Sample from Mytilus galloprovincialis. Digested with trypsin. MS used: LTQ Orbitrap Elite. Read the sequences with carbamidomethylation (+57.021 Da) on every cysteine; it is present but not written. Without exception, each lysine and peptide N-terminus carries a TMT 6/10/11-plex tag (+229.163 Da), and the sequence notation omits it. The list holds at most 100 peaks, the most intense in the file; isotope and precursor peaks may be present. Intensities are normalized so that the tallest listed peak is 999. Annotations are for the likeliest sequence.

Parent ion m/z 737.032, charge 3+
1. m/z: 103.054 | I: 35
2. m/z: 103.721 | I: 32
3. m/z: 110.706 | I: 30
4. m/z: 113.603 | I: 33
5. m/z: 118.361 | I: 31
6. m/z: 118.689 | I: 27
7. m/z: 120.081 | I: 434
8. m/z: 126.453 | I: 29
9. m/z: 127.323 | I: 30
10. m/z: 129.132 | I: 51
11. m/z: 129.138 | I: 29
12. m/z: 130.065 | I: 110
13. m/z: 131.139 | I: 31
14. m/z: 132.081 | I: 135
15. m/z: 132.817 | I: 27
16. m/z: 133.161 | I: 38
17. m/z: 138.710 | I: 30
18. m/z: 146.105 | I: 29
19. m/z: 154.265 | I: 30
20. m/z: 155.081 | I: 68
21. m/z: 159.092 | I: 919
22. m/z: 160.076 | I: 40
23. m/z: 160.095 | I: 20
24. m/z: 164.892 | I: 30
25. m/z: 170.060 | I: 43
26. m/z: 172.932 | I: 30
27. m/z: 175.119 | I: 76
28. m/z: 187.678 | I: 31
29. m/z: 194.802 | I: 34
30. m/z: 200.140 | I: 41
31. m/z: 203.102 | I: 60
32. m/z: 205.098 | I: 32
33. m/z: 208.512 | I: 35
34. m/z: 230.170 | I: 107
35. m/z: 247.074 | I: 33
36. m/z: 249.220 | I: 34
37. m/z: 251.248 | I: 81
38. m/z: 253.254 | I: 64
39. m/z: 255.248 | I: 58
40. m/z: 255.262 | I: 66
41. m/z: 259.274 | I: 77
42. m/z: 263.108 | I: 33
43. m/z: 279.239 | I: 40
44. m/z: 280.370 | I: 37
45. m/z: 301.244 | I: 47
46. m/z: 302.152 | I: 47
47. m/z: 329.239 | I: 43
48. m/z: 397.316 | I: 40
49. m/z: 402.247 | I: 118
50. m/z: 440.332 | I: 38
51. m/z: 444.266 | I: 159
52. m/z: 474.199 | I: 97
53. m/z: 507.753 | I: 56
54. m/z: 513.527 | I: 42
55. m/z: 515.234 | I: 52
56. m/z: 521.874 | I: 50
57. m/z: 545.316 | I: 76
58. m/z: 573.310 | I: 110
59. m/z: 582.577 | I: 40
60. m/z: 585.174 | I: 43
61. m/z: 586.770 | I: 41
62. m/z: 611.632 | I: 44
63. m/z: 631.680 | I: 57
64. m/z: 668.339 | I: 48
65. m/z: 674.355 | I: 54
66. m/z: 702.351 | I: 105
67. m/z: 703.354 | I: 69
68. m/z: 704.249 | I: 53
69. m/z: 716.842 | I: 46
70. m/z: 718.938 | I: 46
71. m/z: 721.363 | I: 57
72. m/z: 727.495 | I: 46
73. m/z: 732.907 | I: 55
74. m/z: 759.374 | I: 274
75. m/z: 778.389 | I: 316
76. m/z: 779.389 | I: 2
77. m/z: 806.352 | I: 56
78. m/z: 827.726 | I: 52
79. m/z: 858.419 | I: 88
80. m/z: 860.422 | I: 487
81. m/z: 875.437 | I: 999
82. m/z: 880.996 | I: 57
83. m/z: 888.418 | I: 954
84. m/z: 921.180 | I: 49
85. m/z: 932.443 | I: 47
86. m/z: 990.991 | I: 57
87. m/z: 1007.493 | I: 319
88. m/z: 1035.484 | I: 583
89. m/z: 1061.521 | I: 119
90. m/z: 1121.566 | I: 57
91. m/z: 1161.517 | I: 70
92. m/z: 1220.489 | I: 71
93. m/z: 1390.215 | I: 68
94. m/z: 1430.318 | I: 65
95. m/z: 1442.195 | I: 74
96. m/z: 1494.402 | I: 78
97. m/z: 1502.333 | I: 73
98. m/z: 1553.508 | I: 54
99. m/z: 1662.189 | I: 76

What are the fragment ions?
175.119 = y1 +R; 402.247 = y3 +NI; 721.363 = y6 +FGD; 778.389 = y7 +G; 875.437 = y8 +P; 1061.521 = y9 +W; 329.239 = b1 +V; 444.266 = b2 +D; 573.310 = b3 +E; 702.351 = b4 +E; 759.374 = b5 +G; 888.418 = b6 +E; 1035.484 = b7 +F; 858.419 = y8-NH3; 301.244 = a1; 545.316 = a3; 674.355 = a4; 860.422 = a6; 1007.493 = a7; 155.081 = int PG; 205.098 = int GF; 302.152 = int PGF; 474.199 = int PGFGD; 120.081 = immonium F; 159.092 = immonium W; 230.170 = tag ion; 129.132 = tag reporter; 129.138 = tag reporter; 131.139 = tag reporter; 160.095 = immonium W iso1; 703.354 = b4 iso1; 779.389 = y7 iso1

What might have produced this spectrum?
VDEEGEFLWPGFGDNIR
Assignment confidence: 0.99
Other candidates: none in contention